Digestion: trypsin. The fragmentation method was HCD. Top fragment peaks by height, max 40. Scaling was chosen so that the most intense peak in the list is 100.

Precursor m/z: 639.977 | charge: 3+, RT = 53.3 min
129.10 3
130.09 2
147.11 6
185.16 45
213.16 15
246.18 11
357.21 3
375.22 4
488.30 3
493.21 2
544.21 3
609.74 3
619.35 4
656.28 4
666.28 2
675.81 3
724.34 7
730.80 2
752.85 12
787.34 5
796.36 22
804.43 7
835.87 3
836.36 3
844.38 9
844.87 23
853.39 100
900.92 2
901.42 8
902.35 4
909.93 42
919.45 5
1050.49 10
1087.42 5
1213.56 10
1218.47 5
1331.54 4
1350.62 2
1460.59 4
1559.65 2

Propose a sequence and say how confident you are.
#1 VLNSGPHYMDGQMLEVK: 99%

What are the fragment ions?
129.10 → y1-H2O
130.09 → y1-NH3
147.11 → y1
185.16 → a2
213.16 → b2
246.18 → y2
357.21 → y3-H2O
375.22 → y3
488.30 → y4
619.35 → y5
675.81 → y11(2+)
724.34 → y12(2+)
752.85 → y13(2+)
796.36 → y14(2+)
804.43 → y7
844.38 → y15-H2O(2+)
844.87 → y15-NH3(2+)
853.39 → y15(2+)
900.92 → y16-H2O(2+)
901.42 → y16-NH3(2+)
909.93 → y16(2+)
919.45 → y8
1050.49 → y9
1213.56 → y10
1350.62 → y11

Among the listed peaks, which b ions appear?
b2.